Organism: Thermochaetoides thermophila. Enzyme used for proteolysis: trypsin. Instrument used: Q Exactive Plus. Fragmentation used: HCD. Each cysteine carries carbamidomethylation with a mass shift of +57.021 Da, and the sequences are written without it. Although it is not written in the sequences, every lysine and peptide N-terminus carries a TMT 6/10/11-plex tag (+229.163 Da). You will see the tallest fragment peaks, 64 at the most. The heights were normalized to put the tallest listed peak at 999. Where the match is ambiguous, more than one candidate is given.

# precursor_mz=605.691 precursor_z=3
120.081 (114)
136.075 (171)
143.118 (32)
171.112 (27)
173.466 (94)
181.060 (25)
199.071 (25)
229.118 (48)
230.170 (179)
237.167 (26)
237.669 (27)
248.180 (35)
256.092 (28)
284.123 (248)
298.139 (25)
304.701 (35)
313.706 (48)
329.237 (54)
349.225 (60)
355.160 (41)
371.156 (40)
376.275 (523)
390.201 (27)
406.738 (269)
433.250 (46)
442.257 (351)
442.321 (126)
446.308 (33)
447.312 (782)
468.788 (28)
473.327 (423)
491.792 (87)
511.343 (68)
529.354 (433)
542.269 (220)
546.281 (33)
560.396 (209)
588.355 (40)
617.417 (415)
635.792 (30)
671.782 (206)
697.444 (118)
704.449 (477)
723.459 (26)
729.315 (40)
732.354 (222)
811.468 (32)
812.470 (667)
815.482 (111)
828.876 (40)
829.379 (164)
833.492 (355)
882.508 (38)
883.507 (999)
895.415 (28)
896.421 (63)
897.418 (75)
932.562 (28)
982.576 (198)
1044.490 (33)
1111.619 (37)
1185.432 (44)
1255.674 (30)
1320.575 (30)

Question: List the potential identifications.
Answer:
  VISPADAVESGLAK [99%]

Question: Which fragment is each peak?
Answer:
internal AV-CO: 143.118
internal AV: 171.112
internal VE: 229.118
cleaved tag: 230.170
internal PAD: 284.123
b1: 329.237
internal PADA: 355.160
internal SPAD: 371.156
y1: 376.275
b2: 442.321
y2: 447.312
b3-H2O: 511.343
b3: 529.354
y3: 560.396
y4: 617.417
b5: 697.444
y5: 704.449
b6: 812.470
y6-H2O: 815.482
y6: 833.492
b7: 883.507
y7: 932.562
b8: 982.576
b9: 1111.619
b11: 1255.674

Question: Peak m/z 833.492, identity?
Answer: Peak at m/z 833.492, assigned y6: the last 6 residues (ESGLAK), charge 1+.

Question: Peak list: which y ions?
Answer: y1, y2, y3, y4, y5, y6 and y7.

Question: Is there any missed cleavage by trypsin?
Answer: Count: 0.

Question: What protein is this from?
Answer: EDC4-like protein pdc1 beta-propeller domain-containing protein (CTHT_0007720, G0RYS4, Chaetomium thermophilum), residues 983 to 996.